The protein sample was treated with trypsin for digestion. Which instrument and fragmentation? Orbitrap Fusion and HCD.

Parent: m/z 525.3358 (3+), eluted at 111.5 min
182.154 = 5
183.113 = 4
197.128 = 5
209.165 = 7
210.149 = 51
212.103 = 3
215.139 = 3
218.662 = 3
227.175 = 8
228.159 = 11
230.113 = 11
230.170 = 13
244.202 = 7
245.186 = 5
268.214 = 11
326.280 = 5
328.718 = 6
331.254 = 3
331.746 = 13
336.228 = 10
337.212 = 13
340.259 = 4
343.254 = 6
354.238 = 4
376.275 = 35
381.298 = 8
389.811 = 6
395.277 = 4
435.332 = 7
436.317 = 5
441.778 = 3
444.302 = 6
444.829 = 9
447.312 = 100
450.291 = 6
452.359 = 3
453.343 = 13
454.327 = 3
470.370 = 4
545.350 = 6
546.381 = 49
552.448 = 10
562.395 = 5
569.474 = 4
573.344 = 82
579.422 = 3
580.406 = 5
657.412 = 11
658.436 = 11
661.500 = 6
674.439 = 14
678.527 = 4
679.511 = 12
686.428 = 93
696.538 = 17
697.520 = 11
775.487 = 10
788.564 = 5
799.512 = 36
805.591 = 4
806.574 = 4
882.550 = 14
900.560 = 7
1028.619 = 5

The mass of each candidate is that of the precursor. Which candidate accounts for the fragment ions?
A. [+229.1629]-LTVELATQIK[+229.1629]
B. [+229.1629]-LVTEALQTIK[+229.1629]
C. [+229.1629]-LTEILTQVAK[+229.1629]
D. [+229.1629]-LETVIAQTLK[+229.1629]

(C)

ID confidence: very high
Labelled peaks: internal-LT-18 (197.128), internal-TQ-18 (212.103), internal-LT (215.139), internal-IL (227.175), internal-TQ (230.113), intact tag (230.170), b_1 (343.254), y_1 (376.275), b_2 (444.302), y_2 (447.312), a_3 (545.350), y_3 (546.381), b_3 (573.344), y_4-17 (657.412), a_4 (658.436), y_4 (674.439), b_4 (686.428), y_5 (775.487), b_5 (799.512), b_6-18 (882.550), b_6 (900.560), b_7 (1028.619)